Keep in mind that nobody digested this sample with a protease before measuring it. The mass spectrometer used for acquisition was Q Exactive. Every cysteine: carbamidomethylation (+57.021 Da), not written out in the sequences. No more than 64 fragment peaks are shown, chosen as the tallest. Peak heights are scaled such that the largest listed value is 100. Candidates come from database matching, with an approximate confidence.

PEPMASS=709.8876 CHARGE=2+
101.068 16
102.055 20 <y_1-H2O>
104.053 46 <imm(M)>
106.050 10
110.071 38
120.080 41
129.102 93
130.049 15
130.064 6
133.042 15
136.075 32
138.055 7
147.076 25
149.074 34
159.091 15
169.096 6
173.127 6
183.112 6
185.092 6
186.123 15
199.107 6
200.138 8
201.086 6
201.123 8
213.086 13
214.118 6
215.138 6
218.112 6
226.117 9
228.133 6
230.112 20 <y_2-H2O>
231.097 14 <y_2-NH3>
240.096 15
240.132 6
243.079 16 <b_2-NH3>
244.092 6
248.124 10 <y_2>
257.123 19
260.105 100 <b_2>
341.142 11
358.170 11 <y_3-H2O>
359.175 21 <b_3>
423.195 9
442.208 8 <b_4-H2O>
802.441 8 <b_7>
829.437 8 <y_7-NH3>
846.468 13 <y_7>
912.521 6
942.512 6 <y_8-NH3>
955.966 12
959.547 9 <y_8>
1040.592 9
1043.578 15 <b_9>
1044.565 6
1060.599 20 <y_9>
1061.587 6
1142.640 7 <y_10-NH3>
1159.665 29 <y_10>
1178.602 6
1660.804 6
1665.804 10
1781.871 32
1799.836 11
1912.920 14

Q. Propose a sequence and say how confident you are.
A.
- MQVTLKTLQQQT: near certain, 99%

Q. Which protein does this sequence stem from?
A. UV excision repair protein RAD23 homolog B (Rad23b, P54728), residues 1 to 12.

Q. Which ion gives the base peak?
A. m/z 260.105 is due to b_2, that is, the first 2 residues (MQ), charge 1+.

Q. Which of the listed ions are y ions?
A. y2, y7, y8, y9 and y10.